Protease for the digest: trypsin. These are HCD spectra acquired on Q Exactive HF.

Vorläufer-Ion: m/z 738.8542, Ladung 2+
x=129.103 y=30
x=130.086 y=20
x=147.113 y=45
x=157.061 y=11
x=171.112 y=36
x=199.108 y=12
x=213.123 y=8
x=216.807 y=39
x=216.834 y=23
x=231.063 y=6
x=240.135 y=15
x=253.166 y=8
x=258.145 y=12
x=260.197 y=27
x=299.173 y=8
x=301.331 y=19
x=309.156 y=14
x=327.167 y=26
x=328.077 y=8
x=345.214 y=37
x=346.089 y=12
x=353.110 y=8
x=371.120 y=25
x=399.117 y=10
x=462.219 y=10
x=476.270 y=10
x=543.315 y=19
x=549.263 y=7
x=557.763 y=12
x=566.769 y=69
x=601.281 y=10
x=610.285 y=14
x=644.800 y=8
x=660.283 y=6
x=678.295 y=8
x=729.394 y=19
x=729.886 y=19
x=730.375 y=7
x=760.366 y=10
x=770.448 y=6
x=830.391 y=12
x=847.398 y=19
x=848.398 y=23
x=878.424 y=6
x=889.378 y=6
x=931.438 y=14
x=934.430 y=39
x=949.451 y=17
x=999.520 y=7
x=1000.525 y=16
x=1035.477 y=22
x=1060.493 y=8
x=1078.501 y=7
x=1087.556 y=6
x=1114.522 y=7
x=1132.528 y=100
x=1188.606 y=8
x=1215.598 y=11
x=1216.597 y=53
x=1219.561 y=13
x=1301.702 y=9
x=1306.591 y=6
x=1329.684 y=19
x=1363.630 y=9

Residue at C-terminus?
Residue: lysine (K).

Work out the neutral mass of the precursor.
The value is 1475.694 Da, the product of (m/z − 1.00728) and 2.

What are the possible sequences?
LGSSPTSSCNPTPTK
Conf.: high, 99%

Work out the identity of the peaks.
147.113	y1
345.214	y3
543.315	y5
760.366	y7
847.398	y8
934.430	y9
1035.477	y10
1132.528	y11
566.769	y11^2
1219.561	y12
610.285	y12^2
1306.591	y13
171.112	b2
258.145	b3
129.103	y1-18
130.086	y1-17
1114.522	y11-18
557.763	y11-18^2
601.281	y12-18^2
644.800	y13-18^2
240.135	b3-18
327.167	b4-18
199.108	internal PT

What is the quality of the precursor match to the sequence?
Theoretical m/z 738.8536; mass error +0.8 ppm.

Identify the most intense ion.
m/z 1132.528, ion y11, the last 11 residues (PTSSCNPTPTK), charge 1+.

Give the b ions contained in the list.
b2 and b3.

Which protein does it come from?
Cytospin-B (Specc1, Q5SXY1), residues 130 to 144.